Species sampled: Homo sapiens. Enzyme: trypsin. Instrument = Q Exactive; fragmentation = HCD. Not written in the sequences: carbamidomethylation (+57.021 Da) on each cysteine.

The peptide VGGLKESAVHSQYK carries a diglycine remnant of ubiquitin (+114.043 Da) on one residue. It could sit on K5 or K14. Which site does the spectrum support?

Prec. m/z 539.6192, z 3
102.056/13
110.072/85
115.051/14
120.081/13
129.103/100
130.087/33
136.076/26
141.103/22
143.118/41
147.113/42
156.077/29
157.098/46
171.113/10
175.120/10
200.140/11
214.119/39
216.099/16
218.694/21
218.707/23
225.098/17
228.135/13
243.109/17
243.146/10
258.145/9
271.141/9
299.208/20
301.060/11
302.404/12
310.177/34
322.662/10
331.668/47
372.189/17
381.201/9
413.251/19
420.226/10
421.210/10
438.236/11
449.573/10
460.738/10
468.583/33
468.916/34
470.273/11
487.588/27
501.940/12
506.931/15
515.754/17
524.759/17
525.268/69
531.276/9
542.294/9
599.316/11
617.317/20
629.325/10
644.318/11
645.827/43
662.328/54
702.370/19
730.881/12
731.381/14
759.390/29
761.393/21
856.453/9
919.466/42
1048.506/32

The modified site is K5, giving VGGLK(+114.04)ESAVHSQYK. It is K5, and not K14, that fits y5(2+) at 331.668, y4 at 525.268 and y5 at 662.328.

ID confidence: firm
Fragment matches: 102.056 [imm E] | 110.072 [imm H] | 115.051 [int. GG] | 129.103 [a2] | 130.087 [y1-NH3] | 136.076 [imm Y] | 143.118 [int. GL-CO] | 147.113 [y1] | 157.098 [b2] | 171.113 [int. GL] | 214.119 [b3] | 216.099 [int. SQ] | 225.098 [int. HS] | 228.135 [int. GGL] | 258.145 [int. SAV] | 310.177 [y2] | 322.662 [y5-H2O(2+)] | 331.668 [y5(2+)] | 372.189 [int. K(+114.04)E] | 381.201 [y6(2+)] | 413.251 [int. GLK(+114.04)] | 420.226 [y3-H2O] | 421.210 [y3-NH3] | 438.236 [y3] | 468.583 [y11(3+)] | 468.916 [y11(3+) 13C] | 470.273 [int. GGLK(+114.04)] | 487.588 [y12(3+)] | 515.754 [y9-H2O(2+)] | 524.759 [y9(2+)] | 525.268 [y4] | 542.294 [int. GLK(+114.04)E] | 644.318 [y5-H2O] | 645.827 [y10(2+)] | 662.328 [y5] | 702.370 [y11(2+)] | 730.881 [y12(2+)] | 731.381 [y12(2+) 13C] | 759.390 [y13(2+)] | 761.393 [y6] | 856.453 [b8] | 919.466 [y8] | 1048.506 [y9]